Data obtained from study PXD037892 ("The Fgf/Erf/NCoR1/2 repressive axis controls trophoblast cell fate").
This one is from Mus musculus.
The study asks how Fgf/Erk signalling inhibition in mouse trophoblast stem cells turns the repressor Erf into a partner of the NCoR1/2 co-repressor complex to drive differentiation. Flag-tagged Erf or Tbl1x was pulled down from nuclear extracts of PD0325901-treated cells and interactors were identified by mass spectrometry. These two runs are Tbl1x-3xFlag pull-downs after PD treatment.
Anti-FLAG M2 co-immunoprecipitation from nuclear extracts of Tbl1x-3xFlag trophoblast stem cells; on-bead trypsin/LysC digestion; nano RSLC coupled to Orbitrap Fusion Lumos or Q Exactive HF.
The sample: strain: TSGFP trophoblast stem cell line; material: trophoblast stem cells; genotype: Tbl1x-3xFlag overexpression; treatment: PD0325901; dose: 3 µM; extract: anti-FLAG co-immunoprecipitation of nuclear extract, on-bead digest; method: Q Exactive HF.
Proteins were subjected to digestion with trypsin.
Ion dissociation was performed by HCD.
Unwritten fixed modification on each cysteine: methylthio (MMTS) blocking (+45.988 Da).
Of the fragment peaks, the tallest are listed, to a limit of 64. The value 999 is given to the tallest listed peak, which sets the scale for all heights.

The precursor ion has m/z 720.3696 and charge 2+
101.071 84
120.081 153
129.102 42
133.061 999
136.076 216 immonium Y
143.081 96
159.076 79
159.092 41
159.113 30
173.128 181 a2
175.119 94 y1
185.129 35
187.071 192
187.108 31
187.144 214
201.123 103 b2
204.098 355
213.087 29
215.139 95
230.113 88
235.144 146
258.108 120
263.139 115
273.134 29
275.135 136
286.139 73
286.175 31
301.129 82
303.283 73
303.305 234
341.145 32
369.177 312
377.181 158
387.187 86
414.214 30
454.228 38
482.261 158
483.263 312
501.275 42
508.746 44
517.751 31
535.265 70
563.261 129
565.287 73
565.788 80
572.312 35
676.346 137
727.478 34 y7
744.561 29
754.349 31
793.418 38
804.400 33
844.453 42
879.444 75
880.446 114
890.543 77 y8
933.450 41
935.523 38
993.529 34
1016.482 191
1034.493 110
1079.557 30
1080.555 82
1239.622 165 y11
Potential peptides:
  TVCAEYAIALALR	good
Molecular formula: C63H106N16O18S2 | Calculated mass: 1438.7312 Da | Error: -4.6 ppm | Backbone bonds with an ion: 4 of 12 | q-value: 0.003 | Residues the ladder does not order: T1-V2, C3-E5, A7-L12